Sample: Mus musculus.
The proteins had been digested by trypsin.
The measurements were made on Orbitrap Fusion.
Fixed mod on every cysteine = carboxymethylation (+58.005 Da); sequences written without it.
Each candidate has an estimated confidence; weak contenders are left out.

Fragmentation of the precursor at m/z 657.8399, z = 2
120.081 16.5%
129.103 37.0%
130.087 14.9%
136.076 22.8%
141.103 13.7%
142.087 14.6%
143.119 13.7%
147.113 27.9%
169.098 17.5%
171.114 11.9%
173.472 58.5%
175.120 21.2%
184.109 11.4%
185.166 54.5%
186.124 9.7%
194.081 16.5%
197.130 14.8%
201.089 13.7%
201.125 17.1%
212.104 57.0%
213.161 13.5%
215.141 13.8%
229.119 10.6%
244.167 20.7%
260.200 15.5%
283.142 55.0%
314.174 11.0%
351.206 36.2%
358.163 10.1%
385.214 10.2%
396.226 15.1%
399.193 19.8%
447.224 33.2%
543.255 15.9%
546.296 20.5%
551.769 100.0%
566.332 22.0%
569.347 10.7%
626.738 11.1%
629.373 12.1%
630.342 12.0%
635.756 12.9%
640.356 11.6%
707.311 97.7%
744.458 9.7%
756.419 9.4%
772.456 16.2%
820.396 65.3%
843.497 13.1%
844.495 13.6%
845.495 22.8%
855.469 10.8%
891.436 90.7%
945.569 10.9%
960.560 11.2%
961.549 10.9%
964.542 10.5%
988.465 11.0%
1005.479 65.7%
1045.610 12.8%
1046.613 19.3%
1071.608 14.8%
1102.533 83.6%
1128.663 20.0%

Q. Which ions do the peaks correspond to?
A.
147.113 y1
447.224 y5
546.296 y6
707.311 y7
820.396 y8
891.436 y9
1005.479 y10
1102.533 y11
551.769 y11²⁺
213.161 b2
129.103 y1-H2O
130.087 y1-NH3
543.255 y11-NH3²⁺
185.166 a2
184.109 internal-PN-CO
212.104 internal-PN
283.142 internal-PNA
396.226 internal-LPNA

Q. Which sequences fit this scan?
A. VLPNAICVGAGDK
P(correct): 99%

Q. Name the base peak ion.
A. m/z 551.769 is due to y11²⁺, that is, the last 11 residues (PNAICVGAGDK), charge 2+.

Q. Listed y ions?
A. y1, y5, y6, y7, y8, y9, y10 and y11.

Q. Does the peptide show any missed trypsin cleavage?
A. No missed sites.